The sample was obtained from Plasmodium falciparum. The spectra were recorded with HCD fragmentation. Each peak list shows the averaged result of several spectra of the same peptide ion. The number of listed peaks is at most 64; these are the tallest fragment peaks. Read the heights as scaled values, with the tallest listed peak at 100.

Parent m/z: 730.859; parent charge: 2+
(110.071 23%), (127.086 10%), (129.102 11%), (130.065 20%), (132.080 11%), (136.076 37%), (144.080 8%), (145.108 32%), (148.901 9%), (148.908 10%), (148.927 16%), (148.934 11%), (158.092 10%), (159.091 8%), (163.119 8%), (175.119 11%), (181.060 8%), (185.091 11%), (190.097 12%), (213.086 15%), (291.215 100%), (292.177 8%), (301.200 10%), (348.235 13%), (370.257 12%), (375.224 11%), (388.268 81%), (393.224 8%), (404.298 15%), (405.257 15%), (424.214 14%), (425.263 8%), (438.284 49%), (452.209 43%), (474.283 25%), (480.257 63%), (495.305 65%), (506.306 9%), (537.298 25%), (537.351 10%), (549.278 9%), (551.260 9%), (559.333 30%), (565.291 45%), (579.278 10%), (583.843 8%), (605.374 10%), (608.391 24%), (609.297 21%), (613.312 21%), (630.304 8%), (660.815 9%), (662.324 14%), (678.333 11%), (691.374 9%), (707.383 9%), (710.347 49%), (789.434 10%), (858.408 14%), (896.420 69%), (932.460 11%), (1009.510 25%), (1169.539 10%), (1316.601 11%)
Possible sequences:
- [iTRAQ4plex]-FC[Carbamidomethyl]IWTESAFR (prob. 0.99)
Modifications: an iTRAQ 4-plex tag on the N-terminus and carbamidomethylation on C2
Backbone bonds with an ion: 8 of 9
Residues whose order the peaks leave open: A8-F9
What each peak is: y1 175.119, y3 393.224, y4 480.257, y5 609.297, y6 710.347, y7 896.420, y8 1009.510, y9 1169.539, b1 292.177, b2 452.209, b3 565.291, y1-NH3 158.092, a2 424.214, a3 537.298, W immonium 159.091, cleaved tag 145.108